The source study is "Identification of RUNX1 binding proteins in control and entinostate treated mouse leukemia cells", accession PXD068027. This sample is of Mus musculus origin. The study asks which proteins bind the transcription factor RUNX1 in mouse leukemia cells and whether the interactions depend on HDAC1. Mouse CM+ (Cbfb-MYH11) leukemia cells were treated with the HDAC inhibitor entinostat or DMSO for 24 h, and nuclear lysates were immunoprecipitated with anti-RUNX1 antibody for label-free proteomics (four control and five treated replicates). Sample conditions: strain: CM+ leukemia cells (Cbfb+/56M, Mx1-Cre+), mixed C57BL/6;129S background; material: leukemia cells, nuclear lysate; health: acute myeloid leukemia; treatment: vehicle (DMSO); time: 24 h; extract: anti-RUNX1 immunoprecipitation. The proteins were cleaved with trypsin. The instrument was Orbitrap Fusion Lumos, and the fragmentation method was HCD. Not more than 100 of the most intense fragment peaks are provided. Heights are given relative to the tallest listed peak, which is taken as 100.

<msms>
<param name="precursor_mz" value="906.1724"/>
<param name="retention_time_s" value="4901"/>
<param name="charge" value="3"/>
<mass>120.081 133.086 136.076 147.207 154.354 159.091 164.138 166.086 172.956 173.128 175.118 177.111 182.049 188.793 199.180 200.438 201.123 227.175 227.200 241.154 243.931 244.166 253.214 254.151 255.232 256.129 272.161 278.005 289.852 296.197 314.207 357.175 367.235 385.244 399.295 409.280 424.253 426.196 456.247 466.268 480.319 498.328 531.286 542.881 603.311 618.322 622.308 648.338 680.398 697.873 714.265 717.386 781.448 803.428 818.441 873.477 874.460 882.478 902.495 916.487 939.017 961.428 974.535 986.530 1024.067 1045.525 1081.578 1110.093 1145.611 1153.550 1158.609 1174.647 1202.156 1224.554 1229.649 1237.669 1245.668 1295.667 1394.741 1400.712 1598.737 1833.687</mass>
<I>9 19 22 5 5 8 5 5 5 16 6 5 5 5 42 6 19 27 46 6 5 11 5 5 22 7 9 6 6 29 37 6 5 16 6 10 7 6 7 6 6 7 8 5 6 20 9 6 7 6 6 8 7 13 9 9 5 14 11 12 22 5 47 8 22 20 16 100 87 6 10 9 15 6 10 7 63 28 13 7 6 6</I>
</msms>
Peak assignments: 175.118 -> y1 | 531.286 -> y5 | 618.322 -> y6 | 717.386 -> y7 | 916.487 -> y9 | 1045.525 -> y10 | 1158.609 -> y11 | 1295.667 -> y12 | 648.338 -> y12^2 | 1394.741 -> y13 | 697.873 -> y13^2 | 818.441 -> y15^2 | 882.478 -> y16^2 | 939.017 -> y17^2 | 974.535 -> y18^2 | 1024.067 -> y19^2 | 1081.578 -> y20^2 | 1110.093 -> y21^2 | 1145.611 -> y22^2 | 1202.156 -> y23^2 | 1245.668 -> y24^2 | 227.175 -> b2 | 314.207 -> b3 | 498.328 -> b5 | 873.477 -> y16-H2O^2 | 296.197 -> b3-H2O | 409.280 -> b4-H2O | 480.319 -> b5-H2O | 199.180 -> a2 | 173.128 -> internal LS-CO | 201.123 -> internal LS | 254.151 -> internal SLA-H2O | 272.161 -> internal SLA | 357.175 -> internal LAGD | 385.244 -> internal LSLA
Best candidate: LLSLAGDVALQQLVHLEQAVSGELGR
ID confidence: 0.99
Mods: none
Chemical formula: C119H202N34O38
Calculated mass: 2715.4919 Da
Precursor error: +1.3 ppm
Organism: Mus musculus
Observed mass: 2715.495 Da
Order not shown by the fragments: Q12-L13, Q18-A19, G22-G25